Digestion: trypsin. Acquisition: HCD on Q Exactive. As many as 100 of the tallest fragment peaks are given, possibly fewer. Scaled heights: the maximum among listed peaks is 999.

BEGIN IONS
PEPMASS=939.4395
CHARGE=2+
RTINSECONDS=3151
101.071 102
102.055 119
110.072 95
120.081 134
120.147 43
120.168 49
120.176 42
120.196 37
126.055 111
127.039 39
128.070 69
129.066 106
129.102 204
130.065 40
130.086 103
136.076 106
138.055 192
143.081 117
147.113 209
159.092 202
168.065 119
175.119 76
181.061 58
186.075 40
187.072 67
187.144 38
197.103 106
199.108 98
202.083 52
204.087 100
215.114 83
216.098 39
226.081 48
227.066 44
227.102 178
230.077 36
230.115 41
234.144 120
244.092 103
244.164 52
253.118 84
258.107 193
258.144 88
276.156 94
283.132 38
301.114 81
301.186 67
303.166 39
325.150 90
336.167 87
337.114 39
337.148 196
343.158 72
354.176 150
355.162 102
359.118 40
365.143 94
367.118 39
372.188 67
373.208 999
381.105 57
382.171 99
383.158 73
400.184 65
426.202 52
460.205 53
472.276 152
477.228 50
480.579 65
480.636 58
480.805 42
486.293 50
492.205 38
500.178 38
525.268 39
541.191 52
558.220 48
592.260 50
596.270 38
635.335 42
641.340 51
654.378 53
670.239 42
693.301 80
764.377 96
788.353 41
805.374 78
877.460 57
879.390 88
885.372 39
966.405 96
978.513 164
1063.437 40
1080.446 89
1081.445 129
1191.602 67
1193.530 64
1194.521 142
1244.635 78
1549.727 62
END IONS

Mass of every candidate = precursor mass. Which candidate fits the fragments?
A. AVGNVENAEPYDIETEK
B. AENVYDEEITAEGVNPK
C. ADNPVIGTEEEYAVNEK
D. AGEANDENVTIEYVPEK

D fits best. The number of matched b and y ions is 2 for A, 3 for B, 4 for C and 13 for D.

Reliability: 99%
Ion assignments:
* 373.208 = y3
* 147.113 = y1
* 129.102 = y1-H2O
* 258.107 = b3
* 978.513 = y8
* 472.276 = y4
* 102.055 = immonium E
* 129.066 = b2
* 136.076 = immonium Y
* 130.086 = y1-NH3
* 101.071 = a2
* 764.377 = y6
* 276.156 = y2
* 325.150 = ENV-H2O internal
* 258.144 = y2-H2O
* 301.114 = AND internal
* 343.158 = ENV internal
* 1191.602 = y10
* 1549.727 = y13
* 877.460 = y7
* 541.191 = b6-NH3
* 558.220 = b6
* 635.335 = y5
* 670.239 = b7-NH3
* 230.115 = a3
* 359.118 = NDE internal